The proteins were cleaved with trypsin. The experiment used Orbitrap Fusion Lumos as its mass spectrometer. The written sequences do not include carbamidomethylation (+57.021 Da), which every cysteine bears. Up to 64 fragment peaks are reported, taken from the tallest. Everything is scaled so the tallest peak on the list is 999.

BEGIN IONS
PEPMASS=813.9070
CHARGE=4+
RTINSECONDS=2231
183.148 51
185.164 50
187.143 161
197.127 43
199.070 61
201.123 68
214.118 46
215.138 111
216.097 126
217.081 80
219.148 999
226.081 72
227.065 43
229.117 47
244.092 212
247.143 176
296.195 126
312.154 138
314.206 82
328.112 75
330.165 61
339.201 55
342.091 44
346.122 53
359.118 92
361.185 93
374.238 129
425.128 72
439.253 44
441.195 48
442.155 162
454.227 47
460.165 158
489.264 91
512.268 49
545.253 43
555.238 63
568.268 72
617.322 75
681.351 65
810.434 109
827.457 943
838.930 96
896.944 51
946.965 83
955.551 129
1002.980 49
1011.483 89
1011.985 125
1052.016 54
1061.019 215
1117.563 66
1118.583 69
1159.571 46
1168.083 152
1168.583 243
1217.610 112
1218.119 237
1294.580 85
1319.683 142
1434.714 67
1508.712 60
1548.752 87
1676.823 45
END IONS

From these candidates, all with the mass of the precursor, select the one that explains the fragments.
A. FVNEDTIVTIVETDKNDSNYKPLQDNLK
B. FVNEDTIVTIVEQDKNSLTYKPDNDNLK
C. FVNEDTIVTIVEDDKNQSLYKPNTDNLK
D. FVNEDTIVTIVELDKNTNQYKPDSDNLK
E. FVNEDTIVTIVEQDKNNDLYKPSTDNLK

A, which is FVNEDTIVTIVETDKNDSNYKPLQDNLK. Matches among the b and y ions: 17 for A, 10 for B, 11 for C, 10 for D and 10 for E.

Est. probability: 0.99
Fragment matches:
- 219.148: a2
- 827.457: y7
- 1168.583: y20^2 iso1
- 1218.119: y21^2 iso1
- 1061.019: y18^2
- 244.092: internal-NE
- 247.143: b2
- 187.143: internal-TI-CO
- 460.165: internal-NEDT
- 1168.083: y20^2
- 1319.683: y11
- 312.154: internal-DTI-H2O
- 374.238: y3
- 955.551: y8
- 216.097: internal-NE-CO
- 296.195: internal-TIV-H2O
- 1011.985: y17^2 iso1
- 1217.610: y21^2
- 215.138: internal-TI
- 810.434: y7-NH3
- 838.930: y14^2
- 361.185: b3
- 359.118: internal-NED
- 489.264: y4
- 1011.483: y17^2
- 1548.752: y13
- 946.965: y16^2
- 314.206: internal-TIV
- 217.081: internal-DT
- 617.322: y5
- 328.112: internal-EDT-H2O
- 226.081: internal-NE-H2O
- 568.268: internal-PLQDN
- 201.123: internal-VT
- 1434.714: y12
- 1117.563: y19^2
- 681.351: internal-PLQDNL
- 199.070: internal-DT-H2O
- 330.165: internal-DTI
- 339.201: internal-PLQ
- 1052.016: y18-H2O^2
- 346.122: internal-EDT
- 1002.980: y17-NH3^2
- 229.117: internal-VE
- 454.227: internal-PLQD
- 214.118: internal-VN
- 1159.571: y20-NH3^2
- 197.127: internal-TI-H2O